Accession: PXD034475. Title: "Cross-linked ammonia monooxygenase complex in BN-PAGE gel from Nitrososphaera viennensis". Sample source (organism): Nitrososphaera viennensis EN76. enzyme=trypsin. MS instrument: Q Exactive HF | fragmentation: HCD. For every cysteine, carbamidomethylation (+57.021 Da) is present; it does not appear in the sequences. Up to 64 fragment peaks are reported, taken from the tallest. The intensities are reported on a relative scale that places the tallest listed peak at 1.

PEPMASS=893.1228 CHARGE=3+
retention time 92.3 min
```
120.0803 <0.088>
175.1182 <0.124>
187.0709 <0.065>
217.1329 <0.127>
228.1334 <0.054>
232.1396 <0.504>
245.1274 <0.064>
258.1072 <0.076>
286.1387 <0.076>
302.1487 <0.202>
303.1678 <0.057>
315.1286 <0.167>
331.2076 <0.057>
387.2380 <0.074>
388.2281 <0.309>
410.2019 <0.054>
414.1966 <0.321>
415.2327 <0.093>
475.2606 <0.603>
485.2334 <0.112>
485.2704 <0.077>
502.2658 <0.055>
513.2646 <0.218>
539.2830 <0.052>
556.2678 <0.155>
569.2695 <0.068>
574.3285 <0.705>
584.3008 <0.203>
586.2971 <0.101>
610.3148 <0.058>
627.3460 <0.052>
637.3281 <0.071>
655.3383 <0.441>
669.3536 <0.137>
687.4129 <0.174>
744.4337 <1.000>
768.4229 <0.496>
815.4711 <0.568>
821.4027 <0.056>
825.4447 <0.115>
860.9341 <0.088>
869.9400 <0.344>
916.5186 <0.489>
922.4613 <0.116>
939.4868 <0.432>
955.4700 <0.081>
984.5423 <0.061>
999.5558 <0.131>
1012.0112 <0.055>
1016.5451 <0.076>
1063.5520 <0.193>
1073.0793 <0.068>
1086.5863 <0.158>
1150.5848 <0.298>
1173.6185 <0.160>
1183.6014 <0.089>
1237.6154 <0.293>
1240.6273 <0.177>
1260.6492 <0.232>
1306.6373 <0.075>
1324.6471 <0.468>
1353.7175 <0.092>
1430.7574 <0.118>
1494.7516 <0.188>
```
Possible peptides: {"VGEQVAAIGNPFGLSSSM[+15.9949]TAGIVSGVGR": 0.99}
Molecular formula: C114H189N33O39S; Precursor mass error: -2.8 ppm; Share of listed intensity explained: 91%; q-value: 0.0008; Source protein: Putative 2-alkenal reductase (NVIE_011300, A0A060HP70); Position in protein: 180-207; Protein's organism: Nitrososphaera viennensis; Measured neutral mass: 2676.347 Da
Ion assignments:
```
120.0803 <0.088> F immonium
175.1182 <0.124> y1
187.0709 <0.065> int. GE
217.1329 <0.127> int. PF-CO
228.1334 <0.054> int. QV
232.1396 <0.504> y2
245.1274 <0.064> int. PF
258.1072 <0.076> int. EQ
286.1387 <0.076> b3
302.1487 <0.202> int. PFG
303.1678 <0.057> ?
315.1286 <0.167> int. GEQ
331.2076 <0.057> y3
387.2380 <0.074> ?
388.2281 <0.309> y4
410.2019 <0.054> ?
414.1966 <0.321> b4
415.2327 <0.093> int. PFGL
475.2606 <0.603> y5
485.2334 <0.112> ?
485.2704 <0.077> a5
502.2658 <0.055> int. PFGLS
513.2646 <0.218> b5
539.2830 <0.052> ?
556.2678 <0.155> ?
569.2695 <0.068> ?
574.3285 <0.705> y6
584.3008 <0.203> b6
586.2971 <0.101> ?
610.3148 <0.058> ?
627.3460 <0.052> a7
637.3281 <0.071> b7-H2O
655.3383 <0.441> b7
669.3536 <0.137> ?
687.4129 <0.174> y7
744.4337 <1.000> y8
768.4229 <0.496> b8
815.4711 <0.568> y9
821.4027 <0.056> ?
825.4447 <0.115> b9
860.9341 <0.088> y18-H2O^2
869.9400 <0.344> y18^2
916.5186 <0.489> y10
922.4613 <0.116> b10-NH3
939.4868 <0.432> b10
955.4700 <0.081> y20^2
984.5423 <0.061> ?
999.5558 <0.131> y11-CH4SO
1012.0112 <0.055> y21^2
1016.5451 <0.076> ?
1063.5520 <0.193> y11
1073.0793 <0.068> ?
1086.5863 <0.158> y12-CH4SO
1150.5848 <0.298> y12
1173.6185 <0.160> y13-CH4SO
1183.6014 <0.089> b12
1237.6154 <0.293> y13
1240.6273 <0.177> b13
1260.6492 <0.232> y14-CH4SO
1306.6373 <0.075> y14-H2O
1324.6471 <0.468> y14
1353.7175 <0.092> b14
1430.7574 <0.118> y16-CH4SO
1494.7516 <0.188> y16
```